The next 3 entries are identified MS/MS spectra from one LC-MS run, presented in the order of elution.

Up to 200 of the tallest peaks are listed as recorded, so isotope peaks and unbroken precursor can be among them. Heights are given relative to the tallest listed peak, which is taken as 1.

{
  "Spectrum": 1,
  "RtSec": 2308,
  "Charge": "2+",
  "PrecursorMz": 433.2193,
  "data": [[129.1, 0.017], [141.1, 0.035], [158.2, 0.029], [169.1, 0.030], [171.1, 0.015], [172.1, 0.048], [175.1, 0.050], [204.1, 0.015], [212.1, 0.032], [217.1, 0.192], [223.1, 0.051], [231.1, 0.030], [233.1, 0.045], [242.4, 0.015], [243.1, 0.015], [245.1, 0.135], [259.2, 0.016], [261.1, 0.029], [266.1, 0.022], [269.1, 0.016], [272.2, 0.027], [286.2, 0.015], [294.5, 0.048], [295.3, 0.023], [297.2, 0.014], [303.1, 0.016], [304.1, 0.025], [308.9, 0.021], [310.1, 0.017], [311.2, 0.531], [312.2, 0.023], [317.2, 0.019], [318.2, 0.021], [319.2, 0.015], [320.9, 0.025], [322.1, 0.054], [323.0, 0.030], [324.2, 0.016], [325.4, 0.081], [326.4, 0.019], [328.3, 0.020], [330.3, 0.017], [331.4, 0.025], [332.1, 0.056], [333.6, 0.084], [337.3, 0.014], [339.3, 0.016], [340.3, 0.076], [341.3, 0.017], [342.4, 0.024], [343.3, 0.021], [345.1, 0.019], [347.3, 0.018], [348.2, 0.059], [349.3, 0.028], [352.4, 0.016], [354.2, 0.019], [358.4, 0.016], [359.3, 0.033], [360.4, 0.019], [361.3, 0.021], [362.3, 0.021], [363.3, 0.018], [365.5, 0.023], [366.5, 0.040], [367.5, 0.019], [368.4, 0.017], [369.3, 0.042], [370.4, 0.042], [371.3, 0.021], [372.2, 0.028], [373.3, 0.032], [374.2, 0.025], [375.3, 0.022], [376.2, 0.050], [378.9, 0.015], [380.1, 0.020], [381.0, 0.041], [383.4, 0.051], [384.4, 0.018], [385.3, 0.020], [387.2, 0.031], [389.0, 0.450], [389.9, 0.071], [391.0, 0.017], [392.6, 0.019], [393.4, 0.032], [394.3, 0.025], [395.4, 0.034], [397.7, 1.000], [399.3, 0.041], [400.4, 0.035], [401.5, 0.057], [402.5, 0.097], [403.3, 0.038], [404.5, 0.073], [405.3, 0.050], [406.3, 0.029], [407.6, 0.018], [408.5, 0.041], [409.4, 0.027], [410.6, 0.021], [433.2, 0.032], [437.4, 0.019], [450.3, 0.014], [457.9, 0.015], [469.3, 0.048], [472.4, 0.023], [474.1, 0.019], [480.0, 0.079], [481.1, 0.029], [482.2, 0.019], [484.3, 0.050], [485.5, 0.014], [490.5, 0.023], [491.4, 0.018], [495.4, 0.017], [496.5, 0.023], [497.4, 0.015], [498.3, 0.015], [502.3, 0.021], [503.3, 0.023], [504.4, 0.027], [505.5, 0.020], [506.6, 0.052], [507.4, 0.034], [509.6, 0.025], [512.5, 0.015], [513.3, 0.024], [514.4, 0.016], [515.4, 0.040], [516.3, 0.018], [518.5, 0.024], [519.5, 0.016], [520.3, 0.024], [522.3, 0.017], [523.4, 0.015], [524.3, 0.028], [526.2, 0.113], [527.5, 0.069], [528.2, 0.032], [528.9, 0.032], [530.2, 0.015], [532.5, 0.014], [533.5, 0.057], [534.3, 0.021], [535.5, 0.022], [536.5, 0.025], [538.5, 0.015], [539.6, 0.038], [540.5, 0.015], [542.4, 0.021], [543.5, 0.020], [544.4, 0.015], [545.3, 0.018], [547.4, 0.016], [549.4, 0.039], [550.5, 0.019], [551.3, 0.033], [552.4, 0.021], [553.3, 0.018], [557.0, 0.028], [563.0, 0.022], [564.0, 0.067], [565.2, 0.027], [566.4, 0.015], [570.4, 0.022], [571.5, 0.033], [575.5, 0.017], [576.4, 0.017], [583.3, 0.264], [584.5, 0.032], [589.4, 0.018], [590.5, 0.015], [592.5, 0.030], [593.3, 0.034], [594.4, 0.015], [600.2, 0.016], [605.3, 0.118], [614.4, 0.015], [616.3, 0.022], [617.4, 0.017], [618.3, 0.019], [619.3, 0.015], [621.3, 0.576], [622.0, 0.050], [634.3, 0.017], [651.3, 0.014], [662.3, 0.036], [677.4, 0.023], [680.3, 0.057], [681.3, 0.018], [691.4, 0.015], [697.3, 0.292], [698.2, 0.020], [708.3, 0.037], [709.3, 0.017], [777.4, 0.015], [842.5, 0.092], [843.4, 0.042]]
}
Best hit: APNGGFFR
Confidence: 99%
Other candidates: nothing close
Fragment assignments: b2 = 169.1, y1 = 175.1, b3-NH3 = 266.1, y7 2+ = 397.7, y3 = 469.3, y4 = 526.2, y5 = 583.3, y5 isotope = 584.5, y6 = 697.3, y6 isotope = 698.2

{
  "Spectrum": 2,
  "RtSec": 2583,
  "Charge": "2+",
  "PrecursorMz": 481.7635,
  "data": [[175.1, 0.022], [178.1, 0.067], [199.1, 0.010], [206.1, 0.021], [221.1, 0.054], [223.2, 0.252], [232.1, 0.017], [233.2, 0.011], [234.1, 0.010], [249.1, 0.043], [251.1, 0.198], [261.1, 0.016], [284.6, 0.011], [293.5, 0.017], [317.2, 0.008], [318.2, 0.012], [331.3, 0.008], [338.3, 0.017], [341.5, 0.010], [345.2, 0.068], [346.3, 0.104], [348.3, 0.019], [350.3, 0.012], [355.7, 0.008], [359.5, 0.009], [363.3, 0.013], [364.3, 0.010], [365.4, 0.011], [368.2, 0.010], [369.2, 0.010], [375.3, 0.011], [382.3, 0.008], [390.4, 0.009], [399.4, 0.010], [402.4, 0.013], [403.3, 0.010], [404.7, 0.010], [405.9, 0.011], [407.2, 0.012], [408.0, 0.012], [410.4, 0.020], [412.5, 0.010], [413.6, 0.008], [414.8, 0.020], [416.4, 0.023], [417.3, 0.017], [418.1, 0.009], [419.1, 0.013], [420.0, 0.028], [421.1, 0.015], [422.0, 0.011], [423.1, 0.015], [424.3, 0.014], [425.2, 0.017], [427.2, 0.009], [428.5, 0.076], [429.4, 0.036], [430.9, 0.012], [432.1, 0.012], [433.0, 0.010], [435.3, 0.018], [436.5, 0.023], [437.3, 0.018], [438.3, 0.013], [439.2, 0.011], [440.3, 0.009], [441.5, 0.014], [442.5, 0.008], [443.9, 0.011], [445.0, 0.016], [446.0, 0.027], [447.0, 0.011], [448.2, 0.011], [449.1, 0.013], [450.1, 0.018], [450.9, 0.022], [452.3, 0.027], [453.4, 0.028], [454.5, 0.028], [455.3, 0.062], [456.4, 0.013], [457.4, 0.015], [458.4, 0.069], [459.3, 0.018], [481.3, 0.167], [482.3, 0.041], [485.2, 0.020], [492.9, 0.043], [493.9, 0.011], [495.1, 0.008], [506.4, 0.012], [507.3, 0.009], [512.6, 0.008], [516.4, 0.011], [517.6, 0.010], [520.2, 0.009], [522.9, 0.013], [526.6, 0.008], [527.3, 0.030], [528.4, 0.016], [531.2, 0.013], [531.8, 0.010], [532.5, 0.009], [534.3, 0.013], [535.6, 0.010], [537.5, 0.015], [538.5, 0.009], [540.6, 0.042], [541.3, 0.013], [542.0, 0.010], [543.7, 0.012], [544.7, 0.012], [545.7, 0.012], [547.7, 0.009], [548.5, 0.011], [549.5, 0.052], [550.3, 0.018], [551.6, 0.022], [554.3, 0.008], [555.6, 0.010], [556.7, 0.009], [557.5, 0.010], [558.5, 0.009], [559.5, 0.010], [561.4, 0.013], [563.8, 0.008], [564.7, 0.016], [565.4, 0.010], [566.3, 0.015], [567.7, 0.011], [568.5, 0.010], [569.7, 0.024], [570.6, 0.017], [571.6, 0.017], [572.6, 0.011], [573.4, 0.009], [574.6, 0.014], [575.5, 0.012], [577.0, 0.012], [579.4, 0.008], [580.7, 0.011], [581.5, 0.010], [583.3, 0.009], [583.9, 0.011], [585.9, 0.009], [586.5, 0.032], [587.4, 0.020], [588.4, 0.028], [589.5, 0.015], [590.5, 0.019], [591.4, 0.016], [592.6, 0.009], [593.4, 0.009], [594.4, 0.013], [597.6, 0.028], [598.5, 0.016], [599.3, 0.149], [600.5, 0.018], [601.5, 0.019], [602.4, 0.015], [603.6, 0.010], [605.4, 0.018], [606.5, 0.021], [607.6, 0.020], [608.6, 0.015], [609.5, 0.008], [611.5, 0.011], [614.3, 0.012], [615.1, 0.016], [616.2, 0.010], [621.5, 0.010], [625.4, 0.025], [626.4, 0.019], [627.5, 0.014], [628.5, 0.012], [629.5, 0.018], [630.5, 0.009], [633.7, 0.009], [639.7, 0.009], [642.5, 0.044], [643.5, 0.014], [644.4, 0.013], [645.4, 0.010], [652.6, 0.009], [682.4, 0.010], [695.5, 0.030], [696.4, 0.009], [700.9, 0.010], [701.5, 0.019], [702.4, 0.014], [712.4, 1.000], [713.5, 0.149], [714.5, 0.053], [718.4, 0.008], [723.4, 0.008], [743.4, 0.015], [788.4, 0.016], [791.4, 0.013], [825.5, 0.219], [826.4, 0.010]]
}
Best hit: HILNFYR
Confidence: 99%
Other candidates: nothing close
Fragment assignments: y1 = 175.1, a2 = 223.2, b2 = 251.1, b3-H2O = 346.3, y4 = 599.3, y4 isotope = 600.5, b5 = 625.4, y5 = 712.4, y5 isotope = 713.5, y6 = 825.5, y6 isotope = 826.4

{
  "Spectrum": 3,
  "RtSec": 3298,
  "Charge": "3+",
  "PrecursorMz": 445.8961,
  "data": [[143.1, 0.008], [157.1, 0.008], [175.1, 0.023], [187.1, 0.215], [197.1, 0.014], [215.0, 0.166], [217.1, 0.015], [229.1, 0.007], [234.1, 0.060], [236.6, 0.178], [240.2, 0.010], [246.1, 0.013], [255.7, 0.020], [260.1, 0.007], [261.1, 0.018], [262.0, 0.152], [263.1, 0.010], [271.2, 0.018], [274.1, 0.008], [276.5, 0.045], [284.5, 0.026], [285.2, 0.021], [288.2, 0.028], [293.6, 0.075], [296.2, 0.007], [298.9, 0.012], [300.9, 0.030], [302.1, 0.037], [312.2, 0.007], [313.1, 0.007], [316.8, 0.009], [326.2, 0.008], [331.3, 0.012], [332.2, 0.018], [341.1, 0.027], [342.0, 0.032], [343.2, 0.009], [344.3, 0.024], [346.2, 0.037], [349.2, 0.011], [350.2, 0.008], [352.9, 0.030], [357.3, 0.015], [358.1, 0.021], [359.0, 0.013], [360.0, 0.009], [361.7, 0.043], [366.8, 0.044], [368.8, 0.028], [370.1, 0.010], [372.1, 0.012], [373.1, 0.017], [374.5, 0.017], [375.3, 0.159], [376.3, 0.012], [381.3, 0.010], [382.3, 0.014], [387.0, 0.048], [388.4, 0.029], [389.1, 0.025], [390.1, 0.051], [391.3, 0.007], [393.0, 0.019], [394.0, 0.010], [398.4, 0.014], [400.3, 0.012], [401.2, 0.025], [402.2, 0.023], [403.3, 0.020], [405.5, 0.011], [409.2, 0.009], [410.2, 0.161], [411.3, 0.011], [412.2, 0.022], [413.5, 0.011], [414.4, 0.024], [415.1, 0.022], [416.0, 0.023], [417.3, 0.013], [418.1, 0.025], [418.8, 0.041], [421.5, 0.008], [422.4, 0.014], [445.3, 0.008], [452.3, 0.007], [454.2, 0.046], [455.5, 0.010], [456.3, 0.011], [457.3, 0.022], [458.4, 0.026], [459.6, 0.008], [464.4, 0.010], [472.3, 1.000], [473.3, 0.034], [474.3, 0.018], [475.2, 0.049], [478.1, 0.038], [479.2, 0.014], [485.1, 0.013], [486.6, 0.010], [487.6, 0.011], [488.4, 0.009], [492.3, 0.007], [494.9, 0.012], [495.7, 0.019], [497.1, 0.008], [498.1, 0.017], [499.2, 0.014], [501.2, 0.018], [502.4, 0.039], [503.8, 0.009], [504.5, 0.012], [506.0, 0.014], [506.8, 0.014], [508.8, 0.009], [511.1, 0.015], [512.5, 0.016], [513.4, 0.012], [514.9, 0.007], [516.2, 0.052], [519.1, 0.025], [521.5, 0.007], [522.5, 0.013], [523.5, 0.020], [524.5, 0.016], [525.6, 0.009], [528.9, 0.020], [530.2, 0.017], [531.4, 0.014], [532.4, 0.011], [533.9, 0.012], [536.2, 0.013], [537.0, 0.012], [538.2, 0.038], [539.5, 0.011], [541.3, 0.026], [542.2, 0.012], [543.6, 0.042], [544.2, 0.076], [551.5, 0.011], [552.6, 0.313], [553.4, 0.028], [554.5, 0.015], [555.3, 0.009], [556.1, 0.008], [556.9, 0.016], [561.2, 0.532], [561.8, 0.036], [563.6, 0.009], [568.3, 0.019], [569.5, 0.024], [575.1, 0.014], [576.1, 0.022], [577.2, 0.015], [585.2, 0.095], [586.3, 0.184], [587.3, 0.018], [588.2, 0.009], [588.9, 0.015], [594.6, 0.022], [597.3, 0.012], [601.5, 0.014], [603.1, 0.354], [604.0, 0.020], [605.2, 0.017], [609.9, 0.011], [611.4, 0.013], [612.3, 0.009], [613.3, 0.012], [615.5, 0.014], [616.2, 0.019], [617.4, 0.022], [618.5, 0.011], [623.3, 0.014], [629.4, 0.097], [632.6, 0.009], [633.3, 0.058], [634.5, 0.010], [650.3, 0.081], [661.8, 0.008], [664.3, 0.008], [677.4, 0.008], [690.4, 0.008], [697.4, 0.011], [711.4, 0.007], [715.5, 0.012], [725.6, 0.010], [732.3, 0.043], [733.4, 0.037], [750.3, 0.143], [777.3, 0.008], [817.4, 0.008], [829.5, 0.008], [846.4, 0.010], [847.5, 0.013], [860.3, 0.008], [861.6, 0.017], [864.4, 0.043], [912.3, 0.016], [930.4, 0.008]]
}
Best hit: TIMEQFNPSLR
Confidence: 99%
Other candidates: nothing close
Fragment assignments: y1 = 175.1, a2 = 187.1, b2 = 215.0, y4 2+ = 236.6, y2 = 288.2, b3 = 346.2, y3 or b6 2+ = 375.3, y4-H2O = 454.2, y4 = 472.3, y4 isotope = 473.3, b4 = 475.2, y9 2+ = 561.2, b5-H2O = 585.2, y5 = 586.3, y5 isotope = 587.3, b5 = 603.1, b5 isotope = 604.0, b6-H2O = 732.3, b6 = 750.3, b7 = 864.4

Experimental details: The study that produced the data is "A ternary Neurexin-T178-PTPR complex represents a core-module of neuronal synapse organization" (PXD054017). Species listed for the study: Mus musculus and Rattus norvegicus. Conditions of this sample: material: brain membrane fraction; treatment: affinity purification with anti-TAFA1; method: Orbitrap Elite, CID top10. The proteins underwent trypsin digestion. Fragment ions were generated by CID. Expect fragment mass errors of up to 0.5 m/z.